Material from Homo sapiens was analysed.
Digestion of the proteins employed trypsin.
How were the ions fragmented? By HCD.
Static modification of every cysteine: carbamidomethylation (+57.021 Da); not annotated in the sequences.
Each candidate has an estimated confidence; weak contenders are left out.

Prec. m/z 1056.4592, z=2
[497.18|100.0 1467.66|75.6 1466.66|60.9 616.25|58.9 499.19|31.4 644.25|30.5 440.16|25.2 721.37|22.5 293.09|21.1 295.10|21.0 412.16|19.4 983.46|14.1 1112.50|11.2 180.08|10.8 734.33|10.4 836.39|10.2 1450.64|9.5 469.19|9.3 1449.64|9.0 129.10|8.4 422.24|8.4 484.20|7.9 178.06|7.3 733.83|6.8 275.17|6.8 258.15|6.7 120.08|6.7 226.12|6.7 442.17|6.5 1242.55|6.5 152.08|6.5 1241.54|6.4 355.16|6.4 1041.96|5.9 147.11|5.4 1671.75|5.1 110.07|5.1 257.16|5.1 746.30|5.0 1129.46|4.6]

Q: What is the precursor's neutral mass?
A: In daltons, 2110.904, from (m/z − 1.00728) × 2.

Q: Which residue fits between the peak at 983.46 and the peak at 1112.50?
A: A residue mass of 129.04, that of glutamate (E), matches the observed gap of 129.04.

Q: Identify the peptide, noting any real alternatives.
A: (ac)-HDFGFPQEEFDGNQFQK
Chance of being right: 0.99
Next best: nothing close

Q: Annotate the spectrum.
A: 110.07 = immonium H, 120.08 = immonium F, 129.10 = y1-H2O, 147.11 = y1, 152.08 = a1, 180.08 = b1, 257.16 = y2-H2O, 258.15 = y2-NH3, 275.17 = y2, 295.10 = b2, 355.16 = int(PQE), 422.24 = y3, 442.17 = b3, 484.20 = int(PQEE), 499.19 = b4, 721.37 = y6, 733.83 = y12++, 734.33 = y12++ M+1, 746.30 = int(PQEEFD), 836.39 = y7, 983.46 = y8, 1112.50 = y9, 1129.46 = b9, 1241.54 = y10, 1242.55 = y10 M+1, 1449.64 = y12-NH3, 1450.64 = y12-NH3 M+1, 1466.66 = y12, 1467.66 = y12 M+1

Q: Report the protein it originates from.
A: Interferon alpha-21 (IFNA21, P01568), residues 57 to 73 (not unique: other genes encoding it, 2).